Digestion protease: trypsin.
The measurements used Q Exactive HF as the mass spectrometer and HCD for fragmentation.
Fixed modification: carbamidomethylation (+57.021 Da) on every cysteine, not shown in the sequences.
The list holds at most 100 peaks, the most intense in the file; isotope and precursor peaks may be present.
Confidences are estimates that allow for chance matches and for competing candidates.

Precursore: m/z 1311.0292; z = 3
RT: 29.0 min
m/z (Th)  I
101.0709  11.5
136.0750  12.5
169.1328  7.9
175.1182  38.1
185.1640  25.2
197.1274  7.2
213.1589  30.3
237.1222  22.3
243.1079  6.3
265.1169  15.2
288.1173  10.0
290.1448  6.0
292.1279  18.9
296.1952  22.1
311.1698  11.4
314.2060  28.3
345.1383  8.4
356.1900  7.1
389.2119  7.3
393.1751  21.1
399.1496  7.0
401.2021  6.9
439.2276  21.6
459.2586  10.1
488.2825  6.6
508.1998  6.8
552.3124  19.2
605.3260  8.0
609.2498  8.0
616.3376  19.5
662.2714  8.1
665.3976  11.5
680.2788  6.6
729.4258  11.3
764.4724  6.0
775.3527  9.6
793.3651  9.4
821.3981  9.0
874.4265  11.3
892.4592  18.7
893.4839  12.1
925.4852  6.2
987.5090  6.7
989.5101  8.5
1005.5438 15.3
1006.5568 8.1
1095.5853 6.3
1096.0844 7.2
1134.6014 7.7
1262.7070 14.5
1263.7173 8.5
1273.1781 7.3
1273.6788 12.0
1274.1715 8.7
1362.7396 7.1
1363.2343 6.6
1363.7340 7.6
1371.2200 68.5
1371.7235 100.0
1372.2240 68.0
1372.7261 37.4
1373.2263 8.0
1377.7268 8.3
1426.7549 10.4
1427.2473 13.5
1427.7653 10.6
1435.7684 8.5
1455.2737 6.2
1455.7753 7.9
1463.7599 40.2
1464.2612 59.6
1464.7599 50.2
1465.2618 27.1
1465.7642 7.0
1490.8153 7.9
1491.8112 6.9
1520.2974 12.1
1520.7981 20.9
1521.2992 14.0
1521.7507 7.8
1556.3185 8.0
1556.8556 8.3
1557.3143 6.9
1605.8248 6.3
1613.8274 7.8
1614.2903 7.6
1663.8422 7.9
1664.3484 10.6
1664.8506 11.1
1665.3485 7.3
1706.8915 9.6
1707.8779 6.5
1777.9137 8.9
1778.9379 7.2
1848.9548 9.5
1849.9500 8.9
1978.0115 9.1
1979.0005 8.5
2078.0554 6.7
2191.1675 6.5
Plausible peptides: {"LVTYQTDALGQPVNQILVEAATDIDKELYLGAVVDR": 0.99}
PTMs: none | Molecular formula: C175H284N44O58 | Monoisotopic mass: 3930.0626 Da | Share of listed intensity explained: 85% | Measured neutral mass: 3930.066 Da
Peak labels: y25(2+) iso1 = 1371.7235 | y25(2+) = 1371.2200 | y25(2+) iso2 = 1372.2240 | b27(2+) iso1 = 1464.2612 | b27(2+) iso2 = 1464.7599 | b27(2+) = 1463.7599 | y1 = 175.1182 | y25(2+) iso3 = 1372.7261 | b2 = 213.1589 | b3 = 314.2060 | b27(2+) iso3 = 1465.2618 | a2 = 185.1640 | internal TY-CO = 237.1222 | b3-H2O = 296.1952 | internal QPVN = 439.2276 | internal TYQ = 393.1751 | b28(2+) iso1 = 1520.7981 | y6 = 616.3376 | internal PVNQI = 552.3124 | internal YQ = 292.1279 | internal TY = 265.1169 | y11 = 1262.7070 | b28(2+) iso2 = 1521.2992 | y26-NH3(2+) iso1 = 1427.2473 | immonium Y = 136.0750 | b28(2+) = 1520.2974 | y23(2+) iso1 = 1273.6788 | internal PVNQIL = 665.3976 | immonium Q = 101.0709 | internal PVN = 311.1698 | b8-H2O = 874.4265 | y7 = 729.4258 | y31(2+) iso2 = 1664.8506 | y31(2+) iso1 = 1664.3484 | y26-NH3(2+) = 1426.7549 | b4-H2O = 459.2586 | internal TDA = 288.1173 | y15 = 1706.8915 | y17 = 1848.9548 | y18 = 1978.0115 | b7 = 821.3981 | y17 iso1 = 1849.9500 | y16 = 1777.9137 | y23(2+) iso2 = 1274.1715 | y18(2+) = 989.5101 | y11 iso1 = 1263.7173 | y18 iso1 = 1979.0005 | internal QTD = 345.1383 | y12 = 1377.7268 | b5 = 605.3260 | y31(2+) = 1663.8422 | y27-NH3(2+) iso1 = 1455.7753 | y13 = 1490.8153 | internal PV-CO = 169.1328 | y10 = 1134.6014 | y25-NH3(2+) iso2 = 1363.7340 | y31(2+) iso3 = 1665.3485 | y23(2+) = 1273.1781 | y3 = 389.2119 | internal PV = 197.1274 | y20(2+) iso1 = 1096.0844 | y25-NH3(2+) = 1362.7396 | internal NQI = 356.1900 | internal TDAL = 401.2021 | y13 iso1 = 1491.8112 | internal YQTD = 508.1998 | b9-H2O = 987.5090 | y4 = 488.2825 | y25-NH3(2+) iso1 = 1363.2343 | y14 = 1605.8248 | internal NQ = 243.1079 | y20(2+) = 1095.5853 | y27-NH3(2+) = 1455.2737 | y2 = 290.1448